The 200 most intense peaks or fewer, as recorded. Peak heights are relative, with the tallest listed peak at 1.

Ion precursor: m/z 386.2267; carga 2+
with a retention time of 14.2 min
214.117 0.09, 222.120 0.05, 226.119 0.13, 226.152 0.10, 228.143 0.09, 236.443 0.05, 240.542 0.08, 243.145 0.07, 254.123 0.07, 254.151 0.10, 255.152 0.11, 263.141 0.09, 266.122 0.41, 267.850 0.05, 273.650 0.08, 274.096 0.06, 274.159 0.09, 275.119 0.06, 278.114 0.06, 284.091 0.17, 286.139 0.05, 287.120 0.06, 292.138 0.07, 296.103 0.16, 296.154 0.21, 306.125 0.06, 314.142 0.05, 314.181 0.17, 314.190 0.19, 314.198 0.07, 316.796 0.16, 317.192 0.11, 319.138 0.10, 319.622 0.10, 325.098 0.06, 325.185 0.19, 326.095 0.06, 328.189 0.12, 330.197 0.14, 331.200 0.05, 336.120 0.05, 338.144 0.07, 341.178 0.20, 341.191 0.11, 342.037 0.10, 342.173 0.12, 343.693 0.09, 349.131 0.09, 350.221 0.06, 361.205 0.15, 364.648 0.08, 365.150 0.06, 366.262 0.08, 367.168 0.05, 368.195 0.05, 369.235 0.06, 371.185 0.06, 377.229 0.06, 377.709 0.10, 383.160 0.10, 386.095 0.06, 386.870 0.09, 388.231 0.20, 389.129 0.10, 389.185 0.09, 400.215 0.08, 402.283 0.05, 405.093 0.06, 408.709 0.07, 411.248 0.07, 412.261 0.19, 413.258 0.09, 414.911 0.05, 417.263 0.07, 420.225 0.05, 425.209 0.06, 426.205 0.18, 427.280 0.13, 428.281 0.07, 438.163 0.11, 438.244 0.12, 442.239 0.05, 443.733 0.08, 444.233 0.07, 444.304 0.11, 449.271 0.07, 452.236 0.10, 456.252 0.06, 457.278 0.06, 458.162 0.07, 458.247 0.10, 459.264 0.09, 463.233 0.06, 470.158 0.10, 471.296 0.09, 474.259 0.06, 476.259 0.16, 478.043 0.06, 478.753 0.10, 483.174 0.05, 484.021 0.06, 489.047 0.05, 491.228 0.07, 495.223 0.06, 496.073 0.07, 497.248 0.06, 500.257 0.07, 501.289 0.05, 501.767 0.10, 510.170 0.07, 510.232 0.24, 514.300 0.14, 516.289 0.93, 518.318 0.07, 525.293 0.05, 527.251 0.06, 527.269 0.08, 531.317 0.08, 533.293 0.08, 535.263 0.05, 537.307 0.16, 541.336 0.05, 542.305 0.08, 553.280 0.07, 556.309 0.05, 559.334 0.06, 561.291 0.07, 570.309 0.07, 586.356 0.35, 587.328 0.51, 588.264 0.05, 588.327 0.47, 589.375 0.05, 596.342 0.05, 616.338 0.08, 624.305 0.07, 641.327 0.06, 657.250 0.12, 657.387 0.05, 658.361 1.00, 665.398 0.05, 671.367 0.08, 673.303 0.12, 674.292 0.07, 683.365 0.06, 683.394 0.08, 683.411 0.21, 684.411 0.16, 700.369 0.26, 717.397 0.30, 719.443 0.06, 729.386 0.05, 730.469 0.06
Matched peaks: 317.192 [y(3)]; 388.231 [y(4)]; 459.264 [y(5)]; 516.289 [y(6)]; 587.328 [y(7)]; 658.361 [y(8)]; 228.143 [y(2)-H2O]; 442.239 [y(5)-NH3]; 641.327 [y(8)-NH3]; 377.709 [parent-NH3 2+]; 214.117 [int. AAA]
Shortlist:
1) LAAGAAAAR - confident, 99%
Molecular formula: C32H58N12O10
Theoretical neutral mass: 770.4399 Da
Precursor error: -1.3 ppm
Matched intensity: 19%
Bond coverage: 6 of 8
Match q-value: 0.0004
Protein: Glycosyltransferase involved in cell wall biogenesis (CCNA_01392, A0A0H3C6E9)
Neutral mass: 770.439 Da
Order taken from the database: A7-R9

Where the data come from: The analysed material came from Caulobacter vibrioides NA1000. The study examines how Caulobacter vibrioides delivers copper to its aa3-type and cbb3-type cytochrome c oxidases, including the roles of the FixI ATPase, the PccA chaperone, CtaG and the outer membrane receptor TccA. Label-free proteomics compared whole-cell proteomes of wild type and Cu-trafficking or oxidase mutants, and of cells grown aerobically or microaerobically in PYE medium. Experimental condition: strain: NA1000; material: whole cells. Cleavage enzyme: trypsin. Analysis was carried out on timsTOF Pro.